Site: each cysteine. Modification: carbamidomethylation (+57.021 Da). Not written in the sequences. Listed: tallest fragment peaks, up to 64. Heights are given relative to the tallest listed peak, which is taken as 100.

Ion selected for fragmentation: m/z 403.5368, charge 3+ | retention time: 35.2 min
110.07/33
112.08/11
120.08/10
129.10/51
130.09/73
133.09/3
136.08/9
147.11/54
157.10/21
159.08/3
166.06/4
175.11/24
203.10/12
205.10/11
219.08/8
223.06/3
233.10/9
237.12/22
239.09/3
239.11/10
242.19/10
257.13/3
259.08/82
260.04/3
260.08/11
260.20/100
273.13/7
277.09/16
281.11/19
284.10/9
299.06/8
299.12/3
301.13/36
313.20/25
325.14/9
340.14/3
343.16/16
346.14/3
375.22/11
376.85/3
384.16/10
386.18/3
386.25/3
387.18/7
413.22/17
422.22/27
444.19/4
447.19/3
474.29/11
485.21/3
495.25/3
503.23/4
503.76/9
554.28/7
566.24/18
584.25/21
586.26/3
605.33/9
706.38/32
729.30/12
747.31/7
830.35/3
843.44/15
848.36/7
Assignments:
147.11	y(1) +K
260.20	y(2) +L
375.22	y(3) +D
474.29	y(4) +V
605.33	y(5) +M
706.38	y(6) +T
843.44	y(7) +H
422.22	y(7)²⁺
503.76	y(8)²⁺ +Y
554.28	y(9)²⁺ +T
203.10	b(2) +TT
503.23	b(4) +YH
129.10	y(1)-H2O
130.09	y(1)-NH3
242.19	y(2)-H2O
413.22	y(7)-H2O²⁺
485.21	b(4)-H2O
586.26	b(5)-H2O
175.11	a(2)
205.10	internal-TM-CO
233.10	internal-TM
239.11	internal-HT
273.13	internal-YH-CO
301.13	internal-YH
346.14	internal-MVD
447.19	internal-TMVD
110.07	imm. H
136.08	imm. Y
Assignment: TTYHTMVDLK
Est. probability: 99%
Runners-up: nothing close
Mods: none
Chemical formula: C53H85N13O17S
Monoisotopic mass: 1207.5907 Da
Cleavages seen: 9 of 9
Protein: E3 ubiquitin-protein ligase TRIM45 (TRIM45, Q9H8W5)
Protein positions: 168-177

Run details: The origin of the sample is Homo sapiens. Proteolysis was carried out with trypsin. Note that fragmentation was by HCD.